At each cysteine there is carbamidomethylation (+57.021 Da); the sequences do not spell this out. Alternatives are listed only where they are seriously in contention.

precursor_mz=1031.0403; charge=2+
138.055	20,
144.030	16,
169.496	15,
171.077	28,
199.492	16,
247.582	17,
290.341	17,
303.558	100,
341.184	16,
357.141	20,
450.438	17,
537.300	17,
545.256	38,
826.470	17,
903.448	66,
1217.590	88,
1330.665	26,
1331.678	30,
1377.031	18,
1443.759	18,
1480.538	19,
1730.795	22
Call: TSTASGLLLWQGVEVGEASR (tentative, 60%)
Interpreted peaks:
m/z 903.448: y9
m/z 1217.590: y11
m/z 1330.665: y12
m/z 1443.759: b14
m/z 171.077: b2-H2O
m/z 826.470: b9-H2O
m/z 1331.678: y12 13C

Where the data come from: Source species: Equus caballus. Experimental condition: material: dentin. The peptides result from digestion with trypsin. The peptides were measured on Q Exactive HF.